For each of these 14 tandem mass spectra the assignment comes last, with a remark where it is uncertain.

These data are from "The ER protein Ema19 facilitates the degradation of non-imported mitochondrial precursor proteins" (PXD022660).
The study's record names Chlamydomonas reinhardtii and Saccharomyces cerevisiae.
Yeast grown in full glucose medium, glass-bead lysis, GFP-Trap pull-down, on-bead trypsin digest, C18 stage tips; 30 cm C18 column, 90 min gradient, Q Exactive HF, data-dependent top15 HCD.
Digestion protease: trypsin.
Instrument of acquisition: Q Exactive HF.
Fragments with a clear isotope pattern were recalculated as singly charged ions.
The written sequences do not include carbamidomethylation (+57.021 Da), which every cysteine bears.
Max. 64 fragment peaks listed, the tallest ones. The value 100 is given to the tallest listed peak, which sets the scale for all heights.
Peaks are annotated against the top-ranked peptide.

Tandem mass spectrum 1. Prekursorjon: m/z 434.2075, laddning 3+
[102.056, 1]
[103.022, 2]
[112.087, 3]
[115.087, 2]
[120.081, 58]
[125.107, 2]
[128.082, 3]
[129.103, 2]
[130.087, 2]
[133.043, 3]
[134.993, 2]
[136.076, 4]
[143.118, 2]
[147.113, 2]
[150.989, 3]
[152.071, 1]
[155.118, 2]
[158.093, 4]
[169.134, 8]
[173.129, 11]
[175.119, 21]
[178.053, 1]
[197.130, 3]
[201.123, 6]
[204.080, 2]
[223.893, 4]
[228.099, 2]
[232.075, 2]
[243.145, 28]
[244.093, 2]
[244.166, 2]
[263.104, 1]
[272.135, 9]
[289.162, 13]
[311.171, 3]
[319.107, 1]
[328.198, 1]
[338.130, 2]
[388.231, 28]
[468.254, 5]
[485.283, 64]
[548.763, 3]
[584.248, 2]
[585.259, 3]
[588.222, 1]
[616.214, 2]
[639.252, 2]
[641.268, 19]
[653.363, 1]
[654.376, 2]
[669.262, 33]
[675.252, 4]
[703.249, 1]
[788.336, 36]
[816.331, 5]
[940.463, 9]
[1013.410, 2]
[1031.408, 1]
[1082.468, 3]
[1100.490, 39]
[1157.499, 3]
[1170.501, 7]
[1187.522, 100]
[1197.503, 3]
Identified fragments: none
Proposed peptide: no peptide assigned
Precursor neutral mass: 1299.601 Da

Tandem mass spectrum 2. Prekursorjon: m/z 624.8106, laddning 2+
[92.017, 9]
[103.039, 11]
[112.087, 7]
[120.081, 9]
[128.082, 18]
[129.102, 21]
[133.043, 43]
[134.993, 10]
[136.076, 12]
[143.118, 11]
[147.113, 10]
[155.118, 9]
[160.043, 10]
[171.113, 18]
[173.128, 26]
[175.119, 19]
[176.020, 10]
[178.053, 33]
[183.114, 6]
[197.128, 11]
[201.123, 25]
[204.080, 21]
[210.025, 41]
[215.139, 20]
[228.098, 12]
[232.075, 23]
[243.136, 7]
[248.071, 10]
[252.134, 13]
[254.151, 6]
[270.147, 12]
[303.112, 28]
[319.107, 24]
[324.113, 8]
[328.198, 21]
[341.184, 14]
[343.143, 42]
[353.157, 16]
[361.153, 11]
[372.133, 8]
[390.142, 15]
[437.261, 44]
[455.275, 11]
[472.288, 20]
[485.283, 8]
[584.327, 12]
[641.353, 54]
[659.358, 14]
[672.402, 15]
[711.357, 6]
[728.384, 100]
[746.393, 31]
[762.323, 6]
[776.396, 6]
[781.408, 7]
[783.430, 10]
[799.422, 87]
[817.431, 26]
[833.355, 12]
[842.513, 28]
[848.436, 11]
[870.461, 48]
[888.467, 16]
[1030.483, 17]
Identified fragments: none
Proposed peptide: not identified
Precursor neutral mass: 1247.607 Da

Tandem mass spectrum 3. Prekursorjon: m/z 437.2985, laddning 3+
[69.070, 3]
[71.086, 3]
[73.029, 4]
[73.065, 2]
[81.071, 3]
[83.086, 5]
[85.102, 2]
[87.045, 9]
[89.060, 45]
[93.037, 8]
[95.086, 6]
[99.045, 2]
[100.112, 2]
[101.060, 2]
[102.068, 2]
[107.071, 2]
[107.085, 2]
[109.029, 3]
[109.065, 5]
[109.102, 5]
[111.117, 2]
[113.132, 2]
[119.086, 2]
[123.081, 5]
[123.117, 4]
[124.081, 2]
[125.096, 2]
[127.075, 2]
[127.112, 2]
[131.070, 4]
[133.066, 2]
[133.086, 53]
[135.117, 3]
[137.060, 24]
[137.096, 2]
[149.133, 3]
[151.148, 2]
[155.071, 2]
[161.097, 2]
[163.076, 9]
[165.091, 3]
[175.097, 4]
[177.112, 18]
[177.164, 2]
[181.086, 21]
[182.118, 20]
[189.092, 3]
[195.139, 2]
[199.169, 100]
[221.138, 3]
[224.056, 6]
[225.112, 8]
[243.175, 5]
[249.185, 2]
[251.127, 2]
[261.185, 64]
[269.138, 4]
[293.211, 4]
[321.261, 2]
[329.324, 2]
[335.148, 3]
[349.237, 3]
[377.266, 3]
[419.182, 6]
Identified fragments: none
Proposed peptide: unassigned
Precursor neutral mass: 1308.874 Da

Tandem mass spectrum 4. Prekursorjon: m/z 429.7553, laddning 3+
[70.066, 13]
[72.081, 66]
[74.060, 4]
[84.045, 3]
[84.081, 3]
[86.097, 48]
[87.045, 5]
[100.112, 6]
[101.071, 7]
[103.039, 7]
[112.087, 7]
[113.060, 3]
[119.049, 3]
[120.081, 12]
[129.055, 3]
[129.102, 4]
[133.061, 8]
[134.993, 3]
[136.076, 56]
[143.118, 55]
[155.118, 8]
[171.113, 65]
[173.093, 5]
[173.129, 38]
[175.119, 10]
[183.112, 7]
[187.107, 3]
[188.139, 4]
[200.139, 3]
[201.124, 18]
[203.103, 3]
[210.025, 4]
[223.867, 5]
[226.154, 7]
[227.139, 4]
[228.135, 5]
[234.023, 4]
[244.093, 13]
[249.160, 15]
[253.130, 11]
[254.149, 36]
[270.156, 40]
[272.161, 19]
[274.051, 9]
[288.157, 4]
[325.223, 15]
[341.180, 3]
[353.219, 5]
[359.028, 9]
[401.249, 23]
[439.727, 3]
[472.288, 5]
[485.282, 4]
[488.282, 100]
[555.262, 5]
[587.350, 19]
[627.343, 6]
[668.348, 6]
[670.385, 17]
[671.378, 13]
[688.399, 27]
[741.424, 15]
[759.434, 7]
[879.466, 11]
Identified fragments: none
Proposed peptide: no reliable match
Precursor neutral mass: 1286.244 Da

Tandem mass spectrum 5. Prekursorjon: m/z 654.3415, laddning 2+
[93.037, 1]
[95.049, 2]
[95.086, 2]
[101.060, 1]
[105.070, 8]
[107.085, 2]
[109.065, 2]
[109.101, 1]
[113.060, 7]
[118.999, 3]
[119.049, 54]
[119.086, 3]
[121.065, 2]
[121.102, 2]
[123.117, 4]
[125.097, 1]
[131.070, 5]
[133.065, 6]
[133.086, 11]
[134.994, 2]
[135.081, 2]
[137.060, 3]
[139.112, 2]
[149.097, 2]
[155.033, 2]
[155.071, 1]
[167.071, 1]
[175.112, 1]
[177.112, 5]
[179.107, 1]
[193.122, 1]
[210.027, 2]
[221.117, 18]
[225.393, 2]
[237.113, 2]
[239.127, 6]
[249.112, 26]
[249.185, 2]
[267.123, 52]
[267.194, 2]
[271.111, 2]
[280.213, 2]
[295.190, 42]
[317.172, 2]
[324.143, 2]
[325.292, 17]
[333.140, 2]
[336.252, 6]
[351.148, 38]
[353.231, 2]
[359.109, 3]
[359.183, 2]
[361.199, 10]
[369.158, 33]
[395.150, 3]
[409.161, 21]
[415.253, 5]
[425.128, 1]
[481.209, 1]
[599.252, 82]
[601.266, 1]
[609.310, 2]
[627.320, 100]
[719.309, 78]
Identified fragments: none
Proposed peptide: no peptide assigned
Precursor neutral mass: 1306.668 Da

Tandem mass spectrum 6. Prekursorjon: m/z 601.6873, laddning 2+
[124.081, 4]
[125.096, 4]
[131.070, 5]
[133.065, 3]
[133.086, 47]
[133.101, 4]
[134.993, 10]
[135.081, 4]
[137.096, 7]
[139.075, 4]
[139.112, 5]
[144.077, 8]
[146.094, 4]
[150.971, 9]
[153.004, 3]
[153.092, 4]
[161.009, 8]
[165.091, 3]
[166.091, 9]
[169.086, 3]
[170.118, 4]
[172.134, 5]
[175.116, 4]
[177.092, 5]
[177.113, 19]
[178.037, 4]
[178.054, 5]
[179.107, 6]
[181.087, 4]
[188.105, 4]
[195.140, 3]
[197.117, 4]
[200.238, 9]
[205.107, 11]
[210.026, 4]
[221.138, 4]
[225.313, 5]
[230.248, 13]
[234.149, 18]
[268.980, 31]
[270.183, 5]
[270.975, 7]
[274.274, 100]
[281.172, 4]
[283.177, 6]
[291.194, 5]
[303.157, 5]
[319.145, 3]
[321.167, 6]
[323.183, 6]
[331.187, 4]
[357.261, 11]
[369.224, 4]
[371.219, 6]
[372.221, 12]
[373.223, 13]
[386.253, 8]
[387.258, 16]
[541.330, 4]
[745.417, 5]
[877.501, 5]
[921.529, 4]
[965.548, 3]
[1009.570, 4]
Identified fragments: none
Proposed peptide: unidentified
Precursor neutral mass: 1201.360 Da

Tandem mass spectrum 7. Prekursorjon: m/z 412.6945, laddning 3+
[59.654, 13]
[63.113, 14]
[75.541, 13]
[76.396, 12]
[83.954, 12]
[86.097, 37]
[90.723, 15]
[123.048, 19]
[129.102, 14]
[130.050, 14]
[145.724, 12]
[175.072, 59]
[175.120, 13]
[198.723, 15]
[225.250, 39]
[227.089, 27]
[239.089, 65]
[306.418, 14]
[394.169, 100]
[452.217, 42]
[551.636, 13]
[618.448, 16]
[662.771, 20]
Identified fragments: none
Proposed peptide: unknown
Precursor neutral mass: 1235.062 Da

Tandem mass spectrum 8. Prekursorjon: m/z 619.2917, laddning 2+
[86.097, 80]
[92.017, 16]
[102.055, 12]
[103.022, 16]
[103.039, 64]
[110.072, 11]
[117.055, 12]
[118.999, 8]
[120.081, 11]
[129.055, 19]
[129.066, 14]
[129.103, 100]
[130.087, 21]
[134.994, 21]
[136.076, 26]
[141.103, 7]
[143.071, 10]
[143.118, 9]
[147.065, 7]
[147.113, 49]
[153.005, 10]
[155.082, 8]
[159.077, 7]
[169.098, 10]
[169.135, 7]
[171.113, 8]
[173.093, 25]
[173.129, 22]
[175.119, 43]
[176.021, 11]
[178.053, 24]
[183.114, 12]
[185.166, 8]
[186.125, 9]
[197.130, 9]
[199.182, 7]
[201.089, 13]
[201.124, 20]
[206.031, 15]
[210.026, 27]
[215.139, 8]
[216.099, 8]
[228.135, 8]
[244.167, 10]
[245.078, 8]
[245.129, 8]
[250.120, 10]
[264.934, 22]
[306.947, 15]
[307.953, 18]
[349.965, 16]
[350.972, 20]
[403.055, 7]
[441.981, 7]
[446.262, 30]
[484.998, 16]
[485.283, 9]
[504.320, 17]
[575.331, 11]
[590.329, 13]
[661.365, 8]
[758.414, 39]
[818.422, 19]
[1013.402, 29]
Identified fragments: none
Proposed peptide: no confident match
Precursor neutral mass: 1236.569 Da

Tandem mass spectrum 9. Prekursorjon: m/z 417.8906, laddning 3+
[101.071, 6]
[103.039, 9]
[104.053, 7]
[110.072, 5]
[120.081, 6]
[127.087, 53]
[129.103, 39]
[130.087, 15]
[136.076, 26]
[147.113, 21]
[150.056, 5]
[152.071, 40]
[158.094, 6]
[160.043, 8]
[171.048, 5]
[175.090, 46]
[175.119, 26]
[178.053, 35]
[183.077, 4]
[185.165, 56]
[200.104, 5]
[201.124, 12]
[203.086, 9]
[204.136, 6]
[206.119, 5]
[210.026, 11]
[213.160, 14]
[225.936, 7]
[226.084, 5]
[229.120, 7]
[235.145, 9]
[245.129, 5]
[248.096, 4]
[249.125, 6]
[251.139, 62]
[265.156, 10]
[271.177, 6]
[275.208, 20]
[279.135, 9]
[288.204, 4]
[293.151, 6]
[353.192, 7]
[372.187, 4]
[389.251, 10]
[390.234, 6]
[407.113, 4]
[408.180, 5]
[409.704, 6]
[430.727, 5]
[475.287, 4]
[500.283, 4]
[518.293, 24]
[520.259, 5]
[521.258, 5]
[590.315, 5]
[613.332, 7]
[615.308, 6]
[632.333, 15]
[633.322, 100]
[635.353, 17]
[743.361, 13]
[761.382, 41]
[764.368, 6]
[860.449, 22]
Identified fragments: none
Proposed peptide: unknown
Precursor neutral mass: 1250.650 Da

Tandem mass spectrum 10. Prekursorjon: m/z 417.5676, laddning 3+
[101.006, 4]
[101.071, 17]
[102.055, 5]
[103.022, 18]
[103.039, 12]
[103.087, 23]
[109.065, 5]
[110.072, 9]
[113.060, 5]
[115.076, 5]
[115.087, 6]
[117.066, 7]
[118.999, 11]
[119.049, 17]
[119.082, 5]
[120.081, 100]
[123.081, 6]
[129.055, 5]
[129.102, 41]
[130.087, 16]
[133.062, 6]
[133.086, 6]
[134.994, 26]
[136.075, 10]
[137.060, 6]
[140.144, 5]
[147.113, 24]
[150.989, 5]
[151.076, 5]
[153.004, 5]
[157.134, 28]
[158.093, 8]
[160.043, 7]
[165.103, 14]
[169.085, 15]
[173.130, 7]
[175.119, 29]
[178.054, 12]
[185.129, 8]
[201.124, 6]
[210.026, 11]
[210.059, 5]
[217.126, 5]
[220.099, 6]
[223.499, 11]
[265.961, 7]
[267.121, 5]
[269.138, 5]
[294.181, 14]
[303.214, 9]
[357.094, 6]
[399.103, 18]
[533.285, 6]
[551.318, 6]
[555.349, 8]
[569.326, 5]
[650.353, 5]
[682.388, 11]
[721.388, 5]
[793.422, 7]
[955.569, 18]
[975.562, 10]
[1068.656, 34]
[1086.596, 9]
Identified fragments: 147.113 (y1); 294.181 (y2); 975.562 (y8); 129.102 (y1-H2O); 130.087 (y1-NH3); 1086.596 (y9-NH3); 101.071 (Q immonium); 102.055 (E immonium); 120.081 (F immonium)
Proposed peptide: FQVSRPLEFK
Reliability: 70%
Next best: anything else (prob. 30%)
Precursor neutral mass: 1249.681 Da

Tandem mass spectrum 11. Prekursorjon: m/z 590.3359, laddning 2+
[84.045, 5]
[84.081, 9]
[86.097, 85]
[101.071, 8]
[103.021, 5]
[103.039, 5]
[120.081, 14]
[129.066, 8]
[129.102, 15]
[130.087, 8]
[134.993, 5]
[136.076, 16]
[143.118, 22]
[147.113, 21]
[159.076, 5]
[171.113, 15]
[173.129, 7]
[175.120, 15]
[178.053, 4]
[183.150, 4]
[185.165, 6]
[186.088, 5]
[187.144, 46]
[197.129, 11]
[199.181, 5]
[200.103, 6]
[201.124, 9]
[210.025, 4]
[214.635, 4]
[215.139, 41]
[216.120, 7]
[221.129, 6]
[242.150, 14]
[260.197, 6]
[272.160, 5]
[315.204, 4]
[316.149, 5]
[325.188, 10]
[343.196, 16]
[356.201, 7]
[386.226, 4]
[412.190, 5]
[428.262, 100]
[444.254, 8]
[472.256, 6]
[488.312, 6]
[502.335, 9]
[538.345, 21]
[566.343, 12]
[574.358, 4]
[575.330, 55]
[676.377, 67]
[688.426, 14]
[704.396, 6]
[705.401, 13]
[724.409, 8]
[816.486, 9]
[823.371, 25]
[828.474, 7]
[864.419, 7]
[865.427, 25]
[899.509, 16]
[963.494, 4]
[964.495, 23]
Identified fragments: 175.120 (y1); 171.113 (b2); 272.160 (b3); 575.330 (b5); 143.118 (a2); 86.097 (L/I immonium); 120.081 (F immonium); 136.076 (Y immonium)
Proposed peptide: LGTFRIPYGR
Reliability: 55%
Next best: anything else (prob. 45%)
Precursor neutral mass: 1178.657 Da

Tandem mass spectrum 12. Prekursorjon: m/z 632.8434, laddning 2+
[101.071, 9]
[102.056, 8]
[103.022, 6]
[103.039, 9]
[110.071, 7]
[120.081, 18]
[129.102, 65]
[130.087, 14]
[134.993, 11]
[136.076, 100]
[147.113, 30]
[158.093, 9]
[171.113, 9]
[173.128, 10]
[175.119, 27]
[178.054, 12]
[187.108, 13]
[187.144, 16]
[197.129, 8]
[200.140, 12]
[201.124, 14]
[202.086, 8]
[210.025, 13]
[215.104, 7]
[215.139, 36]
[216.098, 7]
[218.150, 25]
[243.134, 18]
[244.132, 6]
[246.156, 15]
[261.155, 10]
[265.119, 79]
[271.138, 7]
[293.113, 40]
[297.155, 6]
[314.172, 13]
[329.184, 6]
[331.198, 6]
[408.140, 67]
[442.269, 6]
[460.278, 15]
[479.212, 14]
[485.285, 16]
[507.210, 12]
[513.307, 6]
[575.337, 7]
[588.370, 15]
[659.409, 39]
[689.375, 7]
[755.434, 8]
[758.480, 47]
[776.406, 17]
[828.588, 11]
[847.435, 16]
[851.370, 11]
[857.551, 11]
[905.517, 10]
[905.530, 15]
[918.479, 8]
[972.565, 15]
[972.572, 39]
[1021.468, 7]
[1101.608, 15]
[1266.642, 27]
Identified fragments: 147.113 (y1); 218.150 (y2); 460.278 (y4); 588.370 (y5); 659.409 (y6); 758.480 (y7); 857.551 (y8); 972.572 (y9); 1101.608 (y10); 293.113 (b2); 408.140 (b3); 507.210 (b4); 129.102 (y1-H2O); 130.087 (y1-NH3); 200.140 (y2-H2O); 201.124 (y2-NH3); 329.184 (y3-H2O); 442.269 (y4-H2O); 265.119 (a2); 479.212 (a4); 171.113 (int VA); 187.108 (int DV-CO); 215.104 (int DV); 215.139 (int LE-CO); 243.134 (int LE); 314.172 (int DVV); 102.056 (E immonium); 136.076 (Y immonium)
Proposed peptide: YEDVVAKLEAK
Reliability: 99%
Chemical formula: C57H93N13O19
Precursor mass error: +0.9 ppm
Cleavages seen: 9 of 10
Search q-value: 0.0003
Precursor neutral mass: 1263.672 Da
Order not fixed by the main ion series: L8-E9

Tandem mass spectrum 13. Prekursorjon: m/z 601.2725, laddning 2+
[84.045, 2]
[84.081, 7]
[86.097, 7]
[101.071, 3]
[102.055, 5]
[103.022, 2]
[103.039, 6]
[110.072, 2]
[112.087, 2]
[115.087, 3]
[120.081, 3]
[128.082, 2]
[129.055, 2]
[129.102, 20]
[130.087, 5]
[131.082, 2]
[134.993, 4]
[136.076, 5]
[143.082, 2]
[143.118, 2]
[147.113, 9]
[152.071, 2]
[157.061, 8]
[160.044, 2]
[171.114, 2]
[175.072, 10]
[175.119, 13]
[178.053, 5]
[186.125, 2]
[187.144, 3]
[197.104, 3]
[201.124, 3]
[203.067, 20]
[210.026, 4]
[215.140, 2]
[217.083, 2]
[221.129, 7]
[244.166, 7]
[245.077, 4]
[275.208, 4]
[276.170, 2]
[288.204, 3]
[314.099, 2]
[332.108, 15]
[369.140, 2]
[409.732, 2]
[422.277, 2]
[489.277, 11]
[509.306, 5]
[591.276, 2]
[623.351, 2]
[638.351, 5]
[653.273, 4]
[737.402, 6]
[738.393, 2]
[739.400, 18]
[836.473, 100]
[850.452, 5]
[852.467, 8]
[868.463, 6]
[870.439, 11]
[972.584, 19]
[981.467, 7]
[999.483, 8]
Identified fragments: 147.113 (y1); 275.208 (y2); 422.277 (y3); 509.306 (y4); 638.351 (y5); 739.400 (y6); 870.439 (y7); 999.483 (y8); 203.067 (b2); 332.108 (b3); 129.102 (y1-H2O); 130.087 (y1-NH3); 981.467 (y8-H2O); 314.099 (b3-H2O); 175.072 (a2); 84.045 (E-H2O immonium); 84.081 (K-NH3 immonium); 102.055 (E immonium); 120.081 (F immonium)
Proposed peptide: SDEMTESFKK
Reliability: 99%
Chemical formula: C50H80N12O20S
Precursor mass error: -2.3 ppm
Cleavages seen: 8 of 9
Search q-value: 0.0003
Precursor neutral mass: 1200.530 Da
Order not fixed by the main ion series: S1-D2

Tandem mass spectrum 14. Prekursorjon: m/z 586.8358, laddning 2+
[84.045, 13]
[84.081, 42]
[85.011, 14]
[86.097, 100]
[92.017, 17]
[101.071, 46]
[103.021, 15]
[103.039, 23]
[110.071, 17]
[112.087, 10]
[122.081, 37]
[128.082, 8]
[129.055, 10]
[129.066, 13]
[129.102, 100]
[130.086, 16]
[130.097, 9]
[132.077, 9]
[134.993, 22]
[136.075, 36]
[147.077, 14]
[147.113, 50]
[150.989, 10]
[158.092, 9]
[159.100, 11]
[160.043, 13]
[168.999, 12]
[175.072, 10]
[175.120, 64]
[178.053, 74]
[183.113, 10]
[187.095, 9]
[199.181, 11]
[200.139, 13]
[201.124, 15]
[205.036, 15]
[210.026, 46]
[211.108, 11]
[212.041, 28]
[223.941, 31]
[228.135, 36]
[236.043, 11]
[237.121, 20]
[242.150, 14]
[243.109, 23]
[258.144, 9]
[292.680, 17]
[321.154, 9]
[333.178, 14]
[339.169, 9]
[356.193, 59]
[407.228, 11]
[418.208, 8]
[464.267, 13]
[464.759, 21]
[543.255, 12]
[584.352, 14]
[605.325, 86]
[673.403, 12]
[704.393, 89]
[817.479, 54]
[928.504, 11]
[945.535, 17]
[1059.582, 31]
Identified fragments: 147.113 (y1); 333.178 (y3); 605.325 (y6); 704.393 (y7); 817.479 (y8); 945.535 (y9); 1059.582 (y10); 228.135 (b2); 356.193 (b3); 129.102 (y1-H2O); 130.086 (y1-NH3); 258.144 (y2-H2O); 928.504 (y9-NH3); 464.267 (y9-H2O^2+); 464.759 (y9-NH3^2+); 211.108 (b2-NH3); 339.169 (b3-NH3); 200.139 (a2); 84.045 (E-H2O immonium); 84.081 (K-NH3 immonium); 86.097 (L/I immonium); 101.071 (Q immonium)
Proposed peptide: INQLVGSKGEK
Reliability: 99%
Chemical formula: C50H89N15O17
Precursor mass error: +0.8 ppm
Cleavages seen: 7 of 10
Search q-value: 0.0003
Precursor neutral mass: 1171.657 Da
Order not fixed by the main ion series: G6-K8, G9-E10